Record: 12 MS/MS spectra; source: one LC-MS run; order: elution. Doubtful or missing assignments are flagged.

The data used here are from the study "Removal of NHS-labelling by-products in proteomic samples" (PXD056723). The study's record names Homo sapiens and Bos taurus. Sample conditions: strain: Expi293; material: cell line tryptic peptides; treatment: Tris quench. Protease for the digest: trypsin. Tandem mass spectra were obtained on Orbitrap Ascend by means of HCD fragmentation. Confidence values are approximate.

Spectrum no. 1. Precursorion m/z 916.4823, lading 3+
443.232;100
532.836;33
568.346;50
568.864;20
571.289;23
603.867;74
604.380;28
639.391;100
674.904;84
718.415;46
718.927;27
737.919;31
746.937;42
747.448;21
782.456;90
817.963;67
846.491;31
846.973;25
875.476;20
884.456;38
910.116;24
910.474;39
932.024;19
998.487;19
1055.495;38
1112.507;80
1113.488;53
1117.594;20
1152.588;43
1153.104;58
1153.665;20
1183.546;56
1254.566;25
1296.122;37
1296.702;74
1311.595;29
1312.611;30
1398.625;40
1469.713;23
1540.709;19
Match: [TMTpro]-GK[TMTpro]GAAAAAAASGAAGGGGGGAGAGAPGGGR isolated at M+1
How sure: fairly high, 90%
Could also be: nothing close
Calculated monoisotopic mass: 2745.4516 Da; Taxon: Homo sapiens
Fragment ions:
443.232;100 (y5+)
532.836;33 (b6++)
568.346;50 (b7++)
568.864;20 (?)
571.289;23 (y7+)
603.867;74 (b8++)
604.380;28 (?)
639.391;100 (b9++)
674.904;84 (b10++)
718.415;46 (b11++)
718.927;27 (?)
737.919;31 (b12-H2O++)
746.937;42 (b12++)
747.448;21 (?)
782.456;90 (b13++)
817.963;67 (b14++)
846.491;31 (b15++)
846.973;25 (?)
875.476;20 (?)
884.456;38 (?)
910.116;24 (?)
910.474;39 (parent-NH3+++)
932.024;19 (b18++)
998.487;19 (y14+)
1055.495;38 (y15+)
1112.507;80 (y16+)
1113.488;53 (?)
1117.594;20 (?)
1152.588;43 (b25++)
1153.104;58 (?)
1153.665;20 (?)
1183.546;56 (y17+)
1254.566;25 (y18+)
1296.122;37 (?)
1296.702;74 (?)
1311.595;29 (y19+)
1312.611;30 (?)
1398.625;40 (y20+)
1469.713;23 (y21+)
1540.709;19 (y22+)

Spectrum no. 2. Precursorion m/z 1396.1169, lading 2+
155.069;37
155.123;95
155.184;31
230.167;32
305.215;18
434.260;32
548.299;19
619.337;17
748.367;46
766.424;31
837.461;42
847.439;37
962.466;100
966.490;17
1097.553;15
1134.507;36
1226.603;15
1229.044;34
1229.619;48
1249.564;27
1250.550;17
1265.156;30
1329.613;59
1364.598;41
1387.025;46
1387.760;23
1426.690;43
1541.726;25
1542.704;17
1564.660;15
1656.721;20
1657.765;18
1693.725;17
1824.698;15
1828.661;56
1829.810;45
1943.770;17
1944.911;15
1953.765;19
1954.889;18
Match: [TMTpro]-ENAEVDGDDDAEEMEAK[TMTpro]AED isolated at M+1
How sure: high, 99%
Could also be: nothing close
Calculated monoisotopic mass: 2789.2318 Da
Fragment ions:
155.069;37 (?)
155.123;95 (?)
155.184;31 (?)
230.167;32 (?)
305.215;18 (tag ion)
434.260;32 (b1+)
548.299;19 (b2+)
619.337;17 (b3+)
748.367;46 (b4+)
766.424;31 (y4+)
837.461;42 (y5+)
847.439;37 (b5+)
962.466;100 (b6+)
966.490;17 (y6+)
1097.553;15 (y7+)
1134.507;36 (b8+)
1226.603;15 (y8+)
1229.044;34 (b17++)
1229.619;48 (?)
1249.564;27 (b9+)
1250.550;17 (?)
1265.156;30 (?)
1329.613;59 (?)
1364.598;41 (b10+)
1387.025;46 (?)
1387.760;23 (?)
1426.690;43 (y10+)
1541.726;25 (y11+)
1542.704;17 (?)
1564.660;15 (b12+)
1656.721;20 (y12+)
1657.765;18 (?)
1693.725;17 (b13+)
1824.698;15 (?)
1828.661;56 (?)
1829.810;45 (?)
1943.770;17 (y15+)
1944.911;15 (?)
1953.765;19 (b15+)
1954.889;18 (?)

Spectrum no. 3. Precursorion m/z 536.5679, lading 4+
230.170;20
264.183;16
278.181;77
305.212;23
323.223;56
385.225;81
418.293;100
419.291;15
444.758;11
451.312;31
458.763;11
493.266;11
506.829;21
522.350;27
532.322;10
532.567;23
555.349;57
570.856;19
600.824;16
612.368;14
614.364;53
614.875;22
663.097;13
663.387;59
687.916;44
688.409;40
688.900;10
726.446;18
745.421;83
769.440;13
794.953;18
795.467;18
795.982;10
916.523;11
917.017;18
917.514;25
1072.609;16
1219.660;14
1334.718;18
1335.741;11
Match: [TMTpro]-LHVDPHQRLTAALVLR
How sure: medium, 75%
Could also be: nothing close
Fragment ions:
230.170;20 (?)
264.183;16 (?)
278.181;77 (b2++)
305.212;23 (tag ion)
323.223;56 (?)
385.225;81 (b4++)
418.293;100 (b1+)
419.291;15 (?)
444.758;11 (?)
451.312;31 (?)
458.763;11 (?)
493.266;11 (b6-H2O++)
506.829;21 (y9++)
522.350;27 (?)
532.322;10 (?)
532.567;23 (?)
555.349;57 (b2+)
570.856;19 (y10++)
600.824;16 (?)
612.368;14 (?)
614.364;53 (?)
614.875;22 (?)
663.097;13 (?)
663.387;59 (?)
687.916;44 (y12++)
688.409;40 (?)
688.900;10 (?)
726.446;18 (y7-NH3+)
745.421;83 (y13++)
769.440;13 (b4+)
794.953;18 (y14++)
795.467;18 (?)
795.982;10 (?)
916.523;11 (?)
917.017;18 (?)
917.514;25 (?)
1072.609;16 (?)
1219.660;14 (?)
1334.718;18 (?)
1335.741;11 (?)

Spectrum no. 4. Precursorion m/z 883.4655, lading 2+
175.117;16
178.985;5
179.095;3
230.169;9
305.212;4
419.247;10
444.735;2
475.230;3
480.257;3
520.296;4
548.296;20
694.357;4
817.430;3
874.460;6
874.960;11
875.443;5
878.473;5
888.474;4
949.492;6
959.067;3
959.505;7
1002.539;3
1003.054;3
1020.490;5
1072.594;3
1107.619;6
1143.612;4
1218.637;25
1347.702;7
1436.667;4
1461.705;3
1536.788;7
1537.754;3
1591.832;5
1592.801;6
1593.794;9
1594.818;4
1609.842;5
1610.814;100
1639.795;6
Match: [TMTpro]-NEPTAAAIAYGLDR
How sure: high, 99%
Could also be: nothing close
Calculated monoisotopic mass: 1764.9331 Da
Fragment ions:
175.117;16 (y1+)
178.985;5 (?)
179.095;3 (?)
230.169;9 (?)
305.212;4 (tag ion)
419.247;10 (b1+)
444.735;2 (?)
475.230;3 (?)
480.257;3 (?)
520.296;4 (a2+)
548.296;20 (b2+)
694.357;4 (y6+)
817.430;3 (b5+)
874.460;6 (parent-H2O++)
874.960;11 (parent-NH3++)
875.443;5 (?)
878.473;5 (y8+)
888.474;4 (b6+)
949.492;6 (y9+)
959.067;3 (?)
959.505;7 (b7+)
1002.539;3 (y10-H2O+)
1003.054;3 (?)
1020.490;5 (?)
1072.594;3 (b8+)
1107.619;6 (?)
1143.612;4 (b9+)
1218.637;25 (y12+)
1347.702;7 (y13+)
1436.667;4 (?)
1461.705;3 (?)
1536.788;7 (?)
1537.754;3 (?)
1591.832;5 (b13+)
1592.801;6 (?)
1593.794;9 (?)
1594.818;4 (?)
1609.842;5 (?)
1610.814;100 (?)
1639.795;6 (?)

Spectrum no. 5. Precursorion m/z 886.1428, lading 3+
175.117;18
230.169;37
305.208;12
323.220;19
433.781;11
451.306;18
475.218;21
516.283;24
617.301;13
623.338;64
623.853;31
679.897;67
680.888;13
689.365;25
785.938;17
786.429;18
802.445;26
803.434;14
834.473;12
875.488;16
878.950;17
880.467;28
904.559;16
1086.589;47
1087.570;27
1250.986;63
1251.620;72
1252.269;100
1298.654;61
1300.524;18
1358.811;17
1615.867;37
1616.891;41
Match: [TMTpro]-EK[TMTpro]SYELPDGQVITIGNER
How sure: fairly high, 90%
Could also be: nothing close
Calculated monoisotopic mass: 2655.4365 Da
Fragment ions:
175.117;18 (y1+)
230.169;37 (?)
305.208;12 (?)
323.220;19 (?)
433.781;11 (b2++)
451.306;18 (?)
475.218;21 (y4+)
516.283;24 (?)
617.301;13 (?)
623.338;64 (?)
623.853;31 (?)
679.897;67 (b6++)
680.888;13 (?)
689.365;25 (y6+)
785.938;17 (b8++)
786.429;18 (?)
802.445;26 (y7+)
803.434;14 (?)
834.473;12 (?)
875.488;16 (?)
878.950;17 (?)
880.467;28 (parent-NH3+++)
904.559;16 (?)
1086.589;47 (y10+)
1087.570;27 (?)
1250.986;63 (?)
1251.620;72 (?)
1252.269;100 (?)
1298.654;61 (y12+)
1300.524;18 (?)
1358.811;17 (?)
1615.867;37 (?)
1616.891;41 (?)

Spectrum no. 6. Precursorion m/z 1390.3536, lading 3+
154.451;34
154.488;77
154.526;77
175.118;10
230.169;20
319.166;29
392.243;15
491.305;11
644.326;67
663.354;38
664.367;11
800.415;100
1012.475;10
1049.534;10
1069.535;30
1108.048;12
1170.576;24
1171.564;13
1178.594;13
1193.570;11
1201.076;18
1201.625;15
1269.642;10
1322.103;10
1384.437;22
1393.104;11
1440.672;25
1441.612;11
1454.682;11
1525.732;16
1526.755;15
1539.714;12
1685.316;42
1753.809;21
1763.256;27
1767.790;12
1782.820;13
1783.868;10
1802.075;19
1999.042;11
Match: [TMTpro]-SVGDGETVEFDVVEGEK[TMTpro]GAEAANVTGPDGVPVEGSR isolated at M+1
How sure: medium, 80%
Could also be: [TMTpro]-SVGDGETVEFDVVEGEK[TMTpro]GAEAAN[Deamidated]VTGPDGVPVEGSR - very low, 10%
Fragment ions, assuming the first:
154.451;34 (?)
154.488;77 (?)
154.526;77 (?)
175.118;10 (y1+)
230.169;20 (?)
319.166;29 (y3+)
392.243;15 (b1+)
491.305;11 (b2+)
644.326;67 (y6+)
663.354;38 (b4+)
664.367;11 (?)
800.415;100 (y8+)
1012.475;10 (?)
1049.534;10 (b8+)
1069.535;30 (y11+)
1108.048;12 (?)
1170.576;24 (y12+)
1171.564;13 (?)
1178.594;13 (b9+)
1193.570;11 (?)
1201.076;18 (?)
1201.625;15 (?)
1269.642;10 (y13+)
1322.103;10 (?)
1384.437;22 (?)
1393.104;11 (?)
1440.672;25 (b11+)
1441.612;11 (?)
1454.682;11 (y15+)
1525.732;16 (y16+)
1526.755;15 (?)
1539.714;12 (b12+)
1685.316;42 (?)
1753.809;21 (?)
1763.256;27 (?)
1767.790;12 (?)
1782.820;13 (y19+)
1783.868;10 (?)
1802.075;19 (?)
1999.042;11 (?)

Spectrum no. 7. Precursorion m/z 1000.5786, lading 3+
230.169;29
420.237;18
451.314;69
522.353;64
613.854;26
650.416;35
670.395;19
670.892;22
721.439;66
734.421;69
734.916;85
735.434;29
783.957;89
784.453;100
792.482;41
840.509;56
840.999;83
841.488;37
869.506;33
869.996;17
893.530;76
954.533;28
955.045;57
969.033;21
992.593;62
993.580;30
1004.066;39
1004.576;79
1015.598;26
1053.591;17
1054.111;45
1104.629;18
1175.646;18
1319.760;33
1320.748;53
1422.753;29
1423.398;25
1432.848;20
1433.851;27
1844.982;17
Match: [TMTpro]-DK[TMTpro]YPNLQVIGGNVVTAAQAK[TMTpro] isolated at M+1
How sure: low, 45%
Could also be: [TMTpro]-DK[TMTpro]YPNLQ[Deamidated]VIGGNVVTAAQAK[TMTpro] - very low, 35%
Fragment ions, assuming the first:
230.169;29 (?)
420.237;18 (b1+)
451.314;69 (y1+)
522.353;64 (y2+)
613.854;26 (b5++)
650.416;35 (y3+)
670.395;19 (b6++)
670.892;22 (b6++ iso1)
721.439;66 (y4+)
734.421;69 (b7++)
734.916;85 (b7++ iso1)
735.434;29 (?)
783.957;89 (b8++)
784.453;100 (b8++ iso1)
792.482;41 (y5+)
840.509;56 (b9++)
840.999;83 (?)
841.488;37 (?)
869.506;33 (?)
869.996;17 (?)
893.530;76 (y6+)
954.533;28 (b12++)
955.045;57 (?)
969.033;21 (?)
992.593;62 (y7+)
993.580;30 (?)
1004.066;39 (b13++)
1004.576;79 (b13++ iso1)
1015.598;26 (b3+)
1053.591;17 (b14++)
1054.111;45 (?)
1104.629;18 (?)
1175.646;18 (?)
1319.760;33 (y11+)
1320.748;53 (?)
1422.753;29 (?)
1423.398;25 (?)
1432.848;20 (y12+)
1433.851;27 (y12+ iso1)
1844.982;17 (?)

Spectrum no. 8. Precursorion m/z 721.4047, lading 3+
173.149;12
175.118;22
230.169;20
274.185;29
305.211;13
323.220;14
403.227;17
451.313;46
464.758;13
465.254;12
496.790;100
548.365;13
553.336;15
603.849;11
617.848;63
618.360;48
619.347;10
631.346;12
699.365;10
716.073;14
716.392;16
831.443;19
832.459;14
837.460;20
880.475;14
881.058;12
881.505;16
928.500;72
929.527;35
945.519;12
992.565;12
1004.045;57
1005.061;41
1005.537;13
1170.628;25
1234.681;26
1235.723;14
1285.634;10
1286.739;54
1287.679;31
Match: [TMTpro]-RAVFVDLEPTVIDEVR
How sure: high, 99%
Could also be: nothing close
Calculated monoisotopic mass: 2161.2068 Da
Fragment ions:
173.149;12 (?)
175.118;22 (y1+)
230.169;20 (?)
274.185;29 (y2+)
305.211;13 (tag ion)
323.220;14 (?)
403.227;17 (y3+)
451.313;46 (?)
464.758;13 (y8++)
465.254;12 (?)
496.790;100 (b6++)
548.365;13 (?)
553.336;15 (b7++)
603.849;11 (?)
617.848;63 (b8++)
618.360;48 (?)
619.347;10 (?)
631.346;12 (y5+)
699.365;10 (?)
716.073;14 (?)
716.392;16 (?)
831.443;19 (y7+)
832.459;14 (?)
837.460;20 (?)
880.475;14 (b13++)
881.058;12 (?)
881.505;16 (?)
928.500;72 (y8+)
929.527;35 (?)
945.519;12 (?)
992.565;12 (b6+)
1004.045;57 (?)
1005.061;41 (?)
1005.537;13 (?)
1170.628;25 (y10+)
1234.681;26 (b8+)
1235.723;14 (?)
1285.634;10 (y11+)
1286.739;54 (?)
1287.679;31 (?)

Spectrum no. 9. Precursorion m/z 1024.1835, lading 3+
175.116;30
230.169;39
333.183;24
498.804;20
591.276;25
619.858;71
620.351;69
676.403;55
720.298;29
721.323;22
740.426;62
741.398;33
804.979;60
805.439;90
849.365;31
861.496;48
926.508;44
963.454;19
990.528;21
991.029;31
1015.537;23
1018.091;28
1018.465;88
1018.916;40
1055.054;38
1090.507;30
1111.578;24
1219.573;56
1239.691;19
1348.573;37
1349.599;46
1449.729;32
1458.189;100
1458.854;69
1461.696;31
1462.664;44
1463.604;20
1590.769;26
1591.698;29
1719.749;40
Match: no confident match

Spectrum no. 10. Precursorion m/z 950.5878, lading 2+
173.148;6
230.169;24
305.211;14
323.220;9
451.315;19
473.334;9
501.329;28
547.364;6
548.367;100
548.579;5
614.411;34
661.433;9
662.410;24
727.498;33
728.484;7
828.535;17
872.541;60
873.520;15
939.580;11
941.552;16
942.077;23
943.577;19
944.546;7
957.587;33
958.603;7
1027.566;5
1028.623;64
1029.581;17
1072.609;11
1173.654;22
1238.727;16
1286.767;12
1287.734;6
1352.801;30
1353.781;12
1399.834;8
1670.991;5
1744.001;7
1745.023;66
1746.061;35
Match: [TMTpro]-PVLLTEAPLNPK[TMTpro]
How sure: high, 99%
Could also be: nothing close
Calculated monoisotopic mass: 1899.1690 Da
Fragment ions:
173.148;6 (?)
230.169;24 (?)
305.211;14 (tag ion)
323.220;9 (?)
451.315;19 (y1+)
473.334;9 (a2+)
501.329;28 (b2+)
547.364;6 (?)
548.367;100 (y2+)
548.579;5 (?)
614.411;34 (b3+)
661.433;9 (?)
662.410;24 (y3+)
727.498;33 (b4+)
728.484;7 (?)
828.535;17 (b5+)
872.541;60 (y5+)
873.520;15 (?)
939.580;11 (b6-H2O+)
941.552;16 (?)
942.077;23 (parent-NH3++)
943.577;19 (y6+)
944.546;7 (?)
957.587;33 (b6+)
958.603;7 (?)
1027.566;5 (?)
1028.623;64 (b7+)
1029.581;17 (?)
1072.609;11 (y7+)
1173.654;22 (y8+)
1238.727;16 (?)
1286.767;12 (y9+)
1287.734;6 (?)
1352.801;30 (b10+)
1353.781;12 (?)
1399.834;8 (y10+)
1670.991;5 (?)
1744.001;7 (?)
1745.023;66 (?)
1746.061;35 (?)

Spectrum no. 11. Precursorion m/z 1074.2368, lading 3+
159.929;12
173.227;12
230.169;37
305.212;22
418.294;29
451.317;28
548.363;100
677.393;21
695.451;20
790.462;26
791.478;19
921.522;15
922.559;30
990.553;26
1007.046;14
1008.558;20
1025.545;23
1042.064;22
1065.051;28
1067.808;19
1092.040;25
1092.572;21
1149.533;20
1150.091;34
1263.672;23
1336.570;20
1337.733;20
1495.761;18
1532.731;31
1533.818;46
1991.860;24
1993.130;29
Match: [TMTpro]-LC[Carbamidomethyl]VIAEC[Carbamidomethyl]GELK[TMTpro]EGDDGGIFPK[TMTpro] isolated at M+1
How sure: fairly high, 90%
Could also be: nothing close
Calculated monoisotopic mass: 3218.7137 Da; Taxon: Homo sapiens
Fragment ions:
159.929;12 (?)
173.227;12 (?)
230.169;37 (?)
305.212;22 (tag ion)
418.294;29 (b1+)
451.317;28 (y1+)
548.363;100 (y2+)
677.393;21 (b3+)
695.451;20 (?)
790.462;26 (b4+)
791.478;19 (y4-NH3+)
921.522;15 (?)
922.559;30 (y6+)
990.553;26 (b6+)
1007.046;14 (y13++)
1008.558;20 (?)
1025.545;23 (b13-H2O++)
1042.064;22 (?)
1065.051;28 (?)
1067.808;19 (?)
1092.040;25 (?)
1092.572;21 (?)
1149.533;20 (?)
1150.091;34 (?)
1263.672;23 (?)
1336.570;20 (?)
1337.733;20 (?)
1495.761;18 (?)
1532.731;31 (?)
1533.818;46 (?)
1991.860;24 (?)
1993.130;29 (?)

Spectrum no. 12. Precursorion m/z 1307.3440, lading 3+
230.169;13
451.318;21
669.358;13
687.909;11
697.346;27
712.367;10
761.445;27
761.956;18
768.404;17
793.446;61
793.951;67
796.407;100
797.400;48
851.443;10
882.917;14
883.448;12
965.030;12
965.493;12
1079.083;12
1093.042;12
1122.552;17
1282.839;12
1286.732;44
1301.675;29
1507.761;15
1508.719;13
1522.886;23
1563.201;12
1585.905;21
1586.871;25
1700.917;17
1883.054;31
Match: [TMTpro]-DNYVPEVSALDQEIIEVDPDTK[TMTpro]EM[Oxidation]LK[TMTpro] isolated at M+1
How sure: low, 60%
Could also be: [TMTpro]-DNYVPEVSALDQ[Deamidated]EIIEVDPDTK[TMTpro]EM[Oxidation]LK[TMTpro] - very low, 15%; [TMTpro]-DN[Deamidated]YVPEVSALDQEIIEVDPDTK[TMTpro]EM[Oxidation]LK[TMTpro] - very low, 10%
Fragment ions, assuming the first:
230.169;13 (?)
451.318;21 (y1+)
669.358;13 (a3+)
687.909;11 (?)
697.346;27 (b3+)
712.367;10 (?)
761.445;27 (?)
761.956;18 (?)
768.404;17 (?)
793.446;61 (y8++)
793.951;67 (y8++ iso1)
796.407;100 (b4+)
797.400;48 (?)
851.443;10 (?)
882.917;14 (?)
883.448;12 (?)
965.030;12 (y11++)
965.493;12 (?)
1079.083;12 (?)
1093.042;12 (?)
1122.552;17 (?)
1282.839;12 (?)
1286.732;44 (?)
1301.675;29 (?)
1507.761;15 (b11+)
1508.719;13 (?)
1522.886;23 (?)
1563.201;12 (?)
1585.905;21 (y8+)
1586.871;25 (?)
1700.917;17 (y9+)
1883.054;31 (?)